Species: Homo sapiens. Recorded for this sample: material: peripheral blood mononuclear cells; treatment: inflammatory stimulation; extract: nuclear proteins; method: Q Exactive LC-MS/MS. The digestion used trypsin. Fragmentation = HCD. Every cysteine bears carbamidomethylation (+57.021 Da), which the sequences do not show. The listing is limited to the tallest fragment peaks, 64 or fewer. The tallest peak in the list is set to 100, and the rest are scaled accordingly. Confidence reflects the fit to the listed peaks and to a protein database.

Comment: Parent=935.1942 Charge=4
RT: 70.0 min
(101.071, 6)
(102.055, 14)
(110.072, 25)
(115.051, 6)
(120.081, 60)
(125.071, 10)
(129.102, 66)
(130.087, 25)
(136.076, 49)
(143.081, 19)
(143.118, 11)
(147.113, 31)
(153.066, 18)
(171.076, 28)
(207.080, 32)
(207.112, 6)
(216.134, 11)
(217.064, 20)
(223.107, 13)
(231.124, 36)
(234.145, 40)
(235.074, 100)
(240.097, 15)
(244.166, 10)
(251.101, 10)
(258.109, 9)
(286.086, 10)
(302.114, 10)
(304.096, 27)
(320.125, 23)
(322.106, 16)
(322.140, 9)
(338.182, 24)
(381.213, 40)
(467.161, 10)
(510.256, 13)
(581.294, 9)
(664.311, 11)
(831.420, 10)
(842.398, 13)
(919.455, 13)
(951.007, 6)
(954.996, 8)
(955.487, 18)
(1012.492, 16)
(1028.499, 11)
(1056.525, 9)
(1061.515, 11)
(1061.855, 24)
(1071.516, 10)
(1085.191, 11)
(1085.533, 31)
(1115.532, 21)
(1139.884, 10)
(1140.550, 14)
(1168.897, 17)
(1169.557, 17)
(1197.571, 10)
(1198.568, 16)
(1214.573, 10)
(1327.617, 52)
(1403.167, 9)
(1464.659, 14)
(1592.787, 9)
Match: M[Oxidation]SSYAFFVQTCREEHKKKHPDSSVNFAEFSK (high)
PTMs: oxidation on M1 | Elemental formula: C165H245N45O51S2 | Mass error: +2.0 ppm | Share of listed intensity explained: 71% | Source protein: High mobility group protein B2 (HMGB2, P26583) | Position in protein: 13-43 | Organism: Homo sapiens | Order taken from the database: F7-K17, P20-D21, S23-V24, N25-F26
Peak annotations: 147.113 (y1) | 234.145 (y2) | 381.213 (y3) | 510.256 (y4) | 581.294 (y5) | 842.398 (y7) | 1028.499 (y9) | 1115.532 (y10) | 1327.617 (y12) | 664.311 (y12^2) | 1464.659 (y13) | 1592.787 (y14) | 1012.492 (y25^3) | 1061.515 (y26^3) | 1085.191 (y27^3) | 1197.571 (y30^3) | 235.074 (b2) | 322.106 (b3) | 129.102 (y1-18) | 130.087 (y1-17) | 216.134 (y2-18) | 171.076 (b2-64) | 217.064 (b2-18) | 258.109 (b3-64) | 304.096 (b3-18) | 467.161 (b4-18) | 207.080 (a2) | 223.107 (internal SY-28) | 251.101 (internal SY) | 322.140 (internal SYA) | 101.071 (Imm-Q) | 102.055 (Imm-E) | 110.072 (Imm-H) | 120.081 (Imm-F) | 136.076 (Imm-Y) | 1061.855 (y26^3 M+1) | 1085.533 (y27^3 M+1)